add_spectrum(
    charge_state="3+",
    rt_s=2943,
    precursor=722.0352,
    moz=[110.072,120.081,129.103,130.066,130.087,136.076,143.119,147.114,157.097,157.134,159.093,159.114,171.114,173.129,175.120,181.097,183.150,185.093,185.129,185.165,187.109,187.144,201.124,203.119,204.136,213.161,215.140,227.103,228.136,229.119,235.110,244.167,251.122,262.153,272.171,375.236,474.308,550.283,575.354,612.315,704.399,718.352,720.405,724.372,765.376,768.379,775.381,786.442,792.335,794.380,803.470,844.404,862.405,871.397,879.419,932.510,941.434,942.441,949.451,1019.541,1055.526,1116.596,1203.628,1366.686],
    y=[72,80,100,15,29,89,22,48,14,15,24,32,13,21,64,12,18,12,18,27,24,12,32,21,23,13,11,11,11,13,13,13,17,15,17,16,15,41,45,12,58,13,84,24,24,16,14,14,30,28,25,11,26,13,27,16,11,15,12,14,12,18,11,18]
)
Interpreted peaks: y1+ +R (175.120) | y2+ +S (262.153) | y3+ +I (375.236) | y4+ +V (474.308) | y5+ +T (575.354) | y6+ +E (704.399) | y7+ +V (803.470) | y8+ +E (932.510) | y9+ +S (1019.541) | y10+ +P (1116.596) | y11+ +S (1203.628) | y12+ +Y (1366.686) | b2+ +VS (187.109) | y7-NH3+ (786.442) | y10-NH3++ (550.283) | a2+ (159.114) | internal-PTYHL (612.315) | internal-PTYHLY (775.381) | imm H (110.072) | imm Y (136.076)
Candidates, best first:
  VSPTYHLYSPSEVETVISR: firm, 99%
Mods: none
Chemical formula: C97H150N24O32
Order not fixed by the main ion series: V1-S2, P3-L7

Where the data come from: The proteins underwent trypsin digestion. Peptides were fragmented with HCD.